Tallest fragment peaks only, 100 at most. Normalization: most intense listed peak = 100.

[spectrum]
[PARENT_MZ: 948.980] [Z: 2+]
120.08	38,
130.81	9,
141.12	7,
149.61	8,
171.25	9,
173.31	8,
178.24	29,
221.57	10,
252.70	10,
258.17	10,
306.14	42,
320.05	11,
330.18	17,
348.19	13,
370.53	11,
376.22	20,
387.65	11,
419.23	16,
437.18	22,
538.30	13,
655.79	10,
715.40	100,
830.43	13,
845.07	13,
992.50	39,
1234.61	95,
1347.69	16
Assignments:
376.22 y3 +TQK
715.40 y6 +PEL
992.50 y8 +YN
1234.61 y10 +NQ
1347.69 y11 +I
348.19 b3 +ISF
419.23 b4 +A
330.18 b3-H2O
306.14 internal-SFA
437.18 internal-SFAM
120.08 immonium F
Proposed peptide: ISFAMINQYNPELTQK
Posterior probability: 90%
Backbone bonds with an ion: 7 of 15
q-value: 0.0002
Precursor neutral mass: 1895.945 Da
Stretches of unproven order: I1-F3, N7-Q8, Y9-N10, P11-L13, T14-K16

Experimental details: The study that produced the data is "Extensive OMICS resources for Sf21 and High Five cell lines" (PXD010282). Species listed for the study: Spodoptera frugiperda and Trichoplusia ni. Experimental condition: strain: High Five; material: cells; extract: tryptic peptides, high pH reversed-phase prefractionated; method: MaxQuant Andromeda peak list, HCD FTMS. The proteins had been digested by trypsin. The peak lists were processed by MaxQuant, which moves fragments of known charge to their 1+ m/z.